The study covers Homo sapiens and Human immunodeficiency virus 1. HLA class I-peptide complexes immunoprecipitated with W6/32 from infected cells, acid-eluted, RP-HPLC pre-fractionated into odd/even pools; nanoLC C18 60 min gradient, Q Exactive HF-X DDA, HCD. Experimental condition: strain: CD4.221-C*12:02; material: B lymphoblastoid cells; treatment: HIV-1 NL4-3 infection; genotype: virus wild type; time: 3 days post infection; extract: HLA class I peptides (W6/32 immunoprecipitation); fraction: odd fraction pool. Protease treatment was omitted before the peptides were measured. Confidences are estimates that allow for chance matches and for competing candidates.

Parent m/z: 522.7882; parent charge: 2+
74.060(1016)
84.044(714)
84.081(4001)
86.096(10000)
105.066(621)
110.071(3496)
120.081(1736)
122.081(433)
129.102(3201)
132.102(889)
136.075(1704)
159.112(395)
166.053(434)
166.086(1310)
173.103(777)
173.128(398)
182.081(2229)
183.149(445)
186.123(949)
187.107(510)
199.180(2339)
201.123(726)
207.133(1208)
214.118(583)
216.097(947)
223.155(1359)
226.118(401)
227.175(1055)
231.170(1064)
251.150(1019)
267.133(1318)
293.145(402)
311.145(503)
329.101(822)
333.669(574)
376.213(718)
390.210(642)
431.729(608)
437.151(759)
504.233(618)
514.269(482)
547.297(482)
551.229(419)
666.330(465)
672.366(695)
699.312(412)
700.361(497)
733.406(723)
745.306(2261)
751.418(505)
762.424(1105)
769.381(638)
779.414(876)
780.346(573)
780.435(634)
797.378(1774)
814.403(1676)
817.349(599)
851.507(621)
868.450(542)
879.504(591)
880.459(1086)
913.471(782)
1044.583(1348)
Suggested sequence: SQKENINVL, probability 90%
Matched intensity: 32%
Bonds covered: 4 of 8
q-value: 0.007
Protein match: Serine/threonine-protein phosphatase 6 regulatory ankyrin repeat subunit C (ANKRD52, Q8NB46)
Position in protein: 29-37
Protein's organism: Homo sapiens
Stretches of unproven order: S1-Q2, K3-I6
What each peak is:
mz,ion
132.102,y(1)
231.170,y(2)
216.097,b(2)
700.361,b(6)
814.403,b(7)
913.471,b(8)
797.378,b(7)-NH3
672.366,a(6)
514.269,prec-NH3++
84.044,E-H2O immonium
84.081,K-NH3 immonium
86.096,L/I immonium